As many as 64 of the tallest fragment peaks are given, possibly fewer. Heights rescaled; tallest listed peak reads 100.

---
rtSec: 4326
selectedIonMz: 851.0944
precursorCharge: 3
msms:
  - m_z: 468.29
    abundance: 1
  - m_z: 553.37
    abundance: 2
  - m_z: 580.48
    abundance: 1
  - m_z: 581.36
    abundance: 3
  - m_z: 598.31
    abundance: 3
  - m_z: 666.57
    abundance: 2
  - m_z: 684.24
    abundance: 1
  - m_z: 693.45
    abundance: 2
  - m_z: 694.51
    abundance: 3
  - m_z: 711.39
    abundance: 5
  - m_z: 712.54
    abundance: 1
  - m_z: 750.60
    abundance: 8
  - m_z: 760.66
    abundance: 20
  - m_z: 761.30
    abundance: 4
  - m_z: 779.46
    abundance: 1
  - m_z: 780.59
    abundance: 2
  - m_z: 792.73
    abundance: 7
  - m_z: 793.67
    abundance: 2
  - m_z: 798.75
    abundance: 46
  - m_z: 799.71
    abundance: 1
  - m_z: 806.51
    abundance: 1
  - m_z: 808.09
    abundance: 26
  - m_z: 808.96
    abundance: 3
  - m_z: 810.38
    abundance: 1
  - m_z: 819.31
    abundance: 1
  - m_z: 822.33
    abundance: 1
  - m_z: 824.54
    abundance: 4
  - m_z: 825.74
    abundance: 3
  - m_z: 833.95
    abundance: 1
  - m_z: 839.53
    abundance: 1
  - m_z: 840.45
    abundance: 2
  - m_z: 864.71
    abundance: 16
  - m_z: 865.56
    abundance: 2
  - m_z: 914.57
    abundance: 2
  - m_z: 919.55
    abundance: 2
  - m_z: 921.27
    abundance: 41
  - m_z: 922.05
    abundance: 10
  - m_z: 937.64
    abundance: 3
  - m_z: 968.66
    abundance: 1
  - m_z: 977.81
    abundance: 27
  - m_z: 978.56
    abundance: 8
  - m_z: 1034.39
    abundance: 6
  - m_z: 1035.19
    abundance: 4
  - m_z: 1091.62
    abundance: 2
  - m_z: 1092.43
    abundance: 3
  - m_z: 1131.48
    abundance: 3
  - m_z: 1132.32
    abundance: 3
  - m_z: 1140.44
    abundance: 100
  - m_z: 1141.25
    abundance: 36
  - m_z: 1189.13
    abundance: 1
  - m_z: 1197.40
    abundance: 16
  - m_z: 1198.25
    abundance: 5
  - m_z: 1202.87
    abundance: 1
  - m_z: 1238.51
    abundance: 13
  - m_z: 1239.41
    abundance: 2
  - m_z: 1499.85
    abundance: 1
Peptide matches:
#1 SANPDLIIIN[Deamidated]GRQEDFYEQLSK [good]
PTMs: deamidation on N10; Monoisotopic mass: 2550.2602 Da; Mass error: +0.5 ppm; Intensity explained: 71%; Bonds covered: 8 of 21; Measured neutral mass: 2550.261 Da; Stretches of unproven order: S1-A2, P4-D5, G11-K22
Identified fragments: {"750.60": "y12²⁺", "808.09": "y13²⁺", "864.71": "y14²⁺", "921.27": "y15²⁺", "977.81": "y16²⁺", "1034.39": "y17²⁺", "1140.44": "y19²⁺", "760.66": "y19³⁺", "1197.40": "y20²⁺", "798.75": "y20³⁺", "598.31": "b6", "711.39": "b7", "824.54": "b8", "937.64": "b9", "581.36": "b6-NH3", "693.45": "b7-H2O", "694.51": "b7-NH3", "712.54": "b7 13C", "825.74": "b8 13C"}

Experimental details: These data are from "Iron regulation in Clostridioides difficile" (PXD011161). Sampled organism(s): Clostridioides difficile 050-P50-2011. The sample: material: cells (cytoplasmic proteome); genotype: wild type; treatment: low iron; dose: 0.2 µM iron; time: exponential growth phase; medium: Clostridium difficile minimal medium (CDMM). The proteins had been digested by trypsin. Fragment spectra were generated by CID and measured on LTQ Orbitrap Elite. Fragments were measured at unit resolution, so match them within 0.5 m/z.